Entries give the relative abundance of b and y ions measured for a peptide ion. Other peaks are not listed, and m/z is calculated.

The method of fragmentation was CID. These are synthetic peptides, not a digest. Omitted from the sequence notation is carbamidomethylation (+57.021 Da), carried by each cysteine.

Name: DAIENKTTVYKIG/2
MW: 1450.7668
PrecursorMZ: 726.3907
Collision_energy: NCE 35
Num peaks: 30
300.16 59 b3
317.22 82 y3
336.17 5 b6++
391.23 12 y7++
429.20 48 b4
437.22 7 b8++
455.27 19 y8++
480.28 108 y4
486.75 15 b9++
512.30 32 y9++
543.24 40 b5
568.29 21 b10++
576.82 36 y10++
579.35 36 y5
632.33 44 b11++
633.36 103 y11++
668.88 302 y12++
671.34 98 b6
680.40 325 y6
688.87 999 b12++
772.38 62 b7
781.45 90 y7
873.43 50 b8
909.54 53 y8
972.50 275 b9
1023.58 124 y9
1135.56 389 b10
1152.63 121 y10
1263.66 123 b11
1265.71 10 y11

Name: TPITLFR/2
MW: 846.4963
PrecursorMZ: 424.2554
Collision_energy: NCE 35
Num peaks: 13
175.12 42 y1
199.11 173 b2
312.19 176 b3
322.19 112 y2
325.21 148 y5++
373.73 999 y6++
413.24 70 b4
435.27 256 y3
526.32 26 b5
536.32 738 y4
649.40 571 y5
673.39 16 b6
746.46 59 y6

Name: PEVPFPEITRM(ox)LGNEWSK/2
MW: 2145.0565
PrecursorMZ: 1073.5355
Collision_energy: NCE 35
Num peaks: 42
326.17 64 b3
420.22 67 y3
423.22 27 b4
549.27 47 y4
570.29 93 b5
657.33 14 b11++
663.31 23 y5
667.34 14 b6
675.85 7 y11++
713.87 17 b12++
720.33 83 y6
740.37 24 y12++
742.38 20 b13++
788.89 113 y13++
796.39 76 b7
799.41 22 b14++
833.42 87 y7
862.43 79 y14++
863.93 41 b15++
909.47 111 b8
910.95 999 y15++
956.97 98 b16++
960.49 806 y16++
980.45 40 y8
1000.48 102 b17++
1010.52 151 b9
1025.01 63 y17++
1136.55 38 y9
1166.62 46 b10
1237.60 39 y10
1313.66 32 b11
1350.68 45 y11
1426.74 72 b12
1479.73 11 y12
1483.76 39 b13
1576.78 200 y13
1597.80 39 b14
1723.85 26 y14
1726.85 67 b15
1820.90 75 y15
1912.93 15 b16
1919.97 2 y16

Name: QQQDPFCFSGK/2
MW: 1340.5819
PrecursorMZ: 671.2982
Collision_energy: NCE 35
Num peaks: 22
204.13 22 y2
257.12 31 b2
291.17 110 y3
373.17 3 y6++
385.18 18 b3
438.23 218 y4
479.21 7 y8++
500.21 58 b4
543.24 83 y9++
597.26 5 b5
598.27 242 y5
607.27 25 y10++
744.33 33 b6
745.33 54 y6
842.39 999 y7
904.36 17 b7
957.41 367 y8
1051.43 16 b8
1085.47 107 y9
1138.46 16 b9
1195.48 9 b10
1213.53 4 y10

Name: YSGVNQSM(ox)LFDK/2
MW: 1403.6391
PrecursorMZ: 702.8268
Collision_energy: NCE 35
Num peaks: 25
251.10 72 b2
262.14 101 y2
308.12 45 b3
407.19 119 b4
409.21 171 y3
442.71 5 y7++
499.73 111 y8++
521.24 50 b5
522.29 133 y4
549.27 24 y9++
577.78 177 y10++
621.30 164 y11++
649.29 70 b6
669.33 116 y5
736.33 20 b7
756.36 398 y6
883.36 44 b8
884.42 201 y7
996.45 77 b9
998.46 999 y8
1097.53 68 y9
1143.51 115 b10
1154.55 264 y10
1241.58 39 y11
1258.54 102 b11

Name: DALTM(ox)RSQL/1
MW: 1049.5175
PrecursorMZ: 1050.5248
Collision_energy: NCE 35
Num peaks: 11
300.16 4 b3
401.20 6 b4
503.29 9 y4
548.24 5 b5
650.33 4 y5
704.34 38 b6
751.38 6 y6
791.37 33 b7
864.46 18 y7
919.43 80 b8
935.50 999 y8

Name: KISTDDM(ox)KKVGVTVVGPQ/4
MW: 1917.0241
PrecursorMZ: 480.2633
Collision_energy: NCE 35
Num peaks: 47
147.08 39 y1
165.11 1 b3++
242.19 8 b2
244.13 78 y2
301.15 50 y3
312.49 3 b8+++
329.22 6 b3
355.19 5 b9+++
371.23 7 y11+++
388.21 4 b10+++
400.22 16 y4
404.18 12 b7++
407.22 14 b11+++
420.24 41 y12+++
440.24 12 b12+++
458.59 31 y13+++
468.23 101 b8++
492.30 13 y10++
496.93 3 y14+++
499.29 11 y5
506.94 67 b14+++
530.61 72 y15+++
539.97 72 b15+++
545.29 33 b5
556.35 12 y11++
559.62 999 y16+++
581.81 45 b10++
597.32 239 y17+++
600.34 13 y6
610.32 34 b11++
659.86 23 b12++
660.32 54 b6
687.38 3 y13++
699.40 5 y7
710.38 17 b13++
744.89 5 y14++
756.43 6 y8
759.91 75 b14++
795.41 6 y15++
807.36 4 b7
809.45 31 b15++
837.96 135 b16++
838.93 35 y16++
855.49 1 y9
886.48 1 b17++
895.47 1 y17++
935.45 1 b8

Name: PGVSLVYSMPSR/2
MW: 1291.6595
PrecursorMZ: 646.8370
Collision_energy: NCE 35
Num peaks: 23
254.15 135 b3
262.15 28 y2
341.18 95 b4
359.20 309 y3
370.67 10 y6++
420.21 33 y7++
454.27 245 b5
490.24 307 y4
520.27 43 y9++
553.33 490 b6
577.28 533 y5
598.31 481 y11++
716.40 224 b7
740.34 999 y6
803.43 135 b8
839.41 707 y7
934.47 164 b9
952.49 176 y8
1031.52 54 b10
1039.52 282 y9
1118.56 47 b11
1138.59 62 y10
1195.61 40 y11

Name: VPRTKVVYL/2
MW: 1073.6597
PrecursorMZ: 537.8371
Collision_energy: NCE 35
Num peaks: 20
197.13 3 b2
227.64 1 b4++
295.17 230 y2
311.20 3 y5++
341.22 26 b6++
353.23 14 b3
361.73 2 y6++
394.23 14 y3
454.28 66 b4
472.29 999 b8++
488.30 67 y8++
493.30 4 y4
582.37 61 b5
621.40 4 y5
681.44 193 b6
722.44 7 y6
780.51 419 b7
878.55 4 y7
943.57 26 b8
975.60 7 y8